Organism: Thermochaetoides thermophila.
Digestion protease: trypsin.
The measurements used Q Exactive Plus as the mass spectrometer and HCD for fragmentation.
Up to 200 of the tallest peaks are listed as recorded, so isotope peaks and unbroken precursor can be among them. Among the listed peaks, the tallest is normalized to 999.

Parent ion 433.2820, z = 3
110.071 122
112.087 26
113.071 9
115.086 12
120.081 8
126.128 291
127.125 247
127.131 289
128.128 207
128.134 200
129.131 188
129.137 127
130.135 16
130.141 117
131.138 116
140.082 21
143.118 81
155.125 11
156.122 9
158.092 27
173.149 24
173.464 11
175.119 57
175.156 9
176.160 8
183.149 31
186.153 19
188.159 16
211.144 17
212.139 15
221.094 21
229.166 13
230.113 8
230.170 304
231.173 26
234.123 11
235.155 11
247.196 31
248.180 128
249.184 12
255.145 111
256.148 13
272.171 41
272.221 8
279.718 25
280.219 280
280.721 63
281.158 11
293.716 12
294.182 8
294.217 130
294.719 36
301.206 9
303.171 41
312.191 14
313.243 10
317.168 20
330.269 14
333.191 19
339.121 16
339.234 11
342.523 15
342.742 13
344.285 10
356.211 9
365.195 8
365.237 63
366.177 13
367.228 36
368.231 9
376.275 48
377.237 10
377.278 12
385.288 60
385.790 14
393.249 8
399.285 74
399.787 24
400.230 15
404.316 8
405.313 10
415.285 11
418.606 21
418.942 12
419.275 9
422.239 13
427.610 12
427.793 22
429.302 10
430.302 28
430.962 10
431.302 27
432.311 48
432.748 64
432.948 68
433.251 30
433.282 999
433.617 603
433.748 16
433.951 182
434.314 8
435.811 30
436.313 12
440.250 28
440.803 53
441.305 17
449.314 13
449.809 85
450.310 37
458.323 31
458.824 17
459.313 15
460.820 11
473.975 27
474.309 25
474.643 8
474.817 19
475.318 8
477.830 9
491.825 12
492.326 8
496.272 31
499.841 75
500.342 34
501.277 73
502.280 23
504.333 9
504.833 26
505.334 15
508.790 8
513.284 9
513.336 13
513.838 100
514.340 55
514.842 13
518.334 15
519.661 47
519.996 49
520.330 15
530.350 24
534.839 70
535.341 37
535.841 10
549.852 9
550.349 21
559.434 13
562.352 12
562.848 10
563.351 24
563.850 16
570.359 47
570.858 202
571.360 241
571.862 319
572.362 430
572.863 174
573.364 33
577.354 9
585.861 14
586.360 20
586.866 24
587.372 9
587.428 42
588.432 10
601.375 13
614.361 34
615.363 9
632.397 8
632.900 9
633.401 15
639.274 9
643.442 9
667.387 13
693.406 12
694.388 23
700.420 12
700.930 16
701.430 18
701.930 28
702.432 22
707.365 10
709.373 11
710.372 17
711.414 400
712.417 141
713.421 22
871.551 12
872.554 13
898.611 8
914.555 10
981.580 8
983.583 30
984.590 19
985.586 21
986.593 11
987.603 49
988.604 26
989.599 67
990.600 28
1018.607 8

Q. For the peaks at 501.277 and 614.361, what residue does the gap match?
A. The step is 113.084; leucine or isoleucine (L/I) has residue mass 113.084 and matches it.

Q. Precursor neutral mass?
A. Mass (neutral) 1296.824 Da, computed as (m/z − 1.00728) × 3.

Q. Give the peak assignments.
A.
175.119: y1
272.171: y2
400.230: y3
501.277: y4
614.361: y5
711.414: y6
356.211: y6^2
587.428: b1
294.217: b1^2
342.742: b2^2
399.285: b3^2
898.611: b4
449.809: b4^2
513.838: b5^2
158.092: y1-NH3
255.145: y2-NH3
693.406: y6-H2O
694.388: y6-NH3
440.803: b4-H2O^2
504.833: b5-H2O^2
559.434: a1
427.610: prec-NH3^3
433.282: prec^3
294.182: int PIT-H2O
312.191: int PIT
440.250: int PITQ
112.087: immonium R-NH3
230.170: tag ion
126.128: reporter
127.125: reporter
127.131: reporter
128.128: reporter
128.134: reporter
129.131: reporter
129.137: reporter
130.135: reporter
130.141: reporter
131.138: reporter
231.173: tag ion M+1
256.148: y2-NH3 M+1
294.719: b1^2 M+1
399.787: b3^2 M+1
433.617: prec^3 M+1
433.951: prec^3 M+2
441.305: b4-H2O^2 M+1
450.310: b4^2 M+1
502.280: y4 M+1
505.334: b5-H2O^2 M+1
514.340: b5^2 M+1
514.842: b5^2 M+2
588.432: b1 M+1
615.363: y5 M+1
712.417: y6 M+1
713.421: y6 M+2

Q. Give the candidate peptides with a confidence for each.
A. (+229.16)-K(+229.16)PITQPR - 0.99

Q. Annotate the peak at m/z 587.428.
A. m/z 587.428 is due to b1, that is, the first residue (K), charge 1+.